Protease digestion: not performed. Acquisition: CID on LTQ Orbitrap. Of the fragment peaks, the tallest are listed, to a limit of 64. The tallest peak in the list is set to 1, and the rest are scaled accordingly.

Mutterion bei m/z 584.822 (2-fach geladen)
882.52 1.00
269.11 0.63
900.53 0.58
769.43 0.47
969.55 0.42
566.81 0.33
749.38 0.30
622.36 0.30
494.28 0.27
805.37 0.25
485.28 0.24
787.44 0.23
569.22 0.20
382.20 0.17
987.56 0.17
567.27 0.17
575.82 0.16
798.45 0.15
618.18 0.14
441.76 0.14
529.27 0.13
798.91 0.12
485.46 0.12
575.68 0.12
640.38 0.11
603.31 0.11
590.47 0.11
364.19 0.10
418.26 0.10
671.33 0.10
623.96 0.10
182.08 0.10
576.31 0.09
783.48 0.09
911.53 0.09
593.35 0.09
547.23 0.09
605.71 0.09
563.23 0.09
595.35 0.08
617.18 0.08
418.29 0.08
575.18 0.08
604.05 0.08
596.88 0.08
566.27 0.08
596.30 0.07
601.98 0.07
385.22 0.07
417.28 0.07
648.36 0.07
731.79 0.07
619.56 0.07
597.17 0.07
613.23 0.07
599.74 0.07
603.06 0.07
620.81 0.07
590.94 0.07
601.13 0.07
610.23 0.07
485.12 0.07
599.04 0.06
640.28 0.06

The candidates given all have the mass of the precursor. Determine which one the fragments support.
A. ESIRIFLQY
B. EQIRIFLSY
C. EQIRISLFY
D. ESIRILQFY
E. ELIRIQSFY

EQIRIFLSY, choice B.

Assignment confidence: firm
What each peak is: 182.08 -> y1, 269.11 -> y2, 382.20 -> y3, 529.27 -> y4, 798.45 -> y6, 911.53 -> y7, 640.38 -> b5, 787.44 -> b6, 900.53 -> b7, 987.56 -> b8, 494.28 -> b8(2+), 364.19 -> y3-H2O, 622.36 -> b5-H2O, 769.43 -> b6-H2O, 385.22 -> b6-H2O(2+), 882.52 -> b7-H2O, 441.76 -> b7-H2O(2+), 969.55 -> b8-H2O, 485.28 -> b8-H2O(2+), 575.82 -> parent-H2O(2+), 576.31 -> parent-NH3(2+)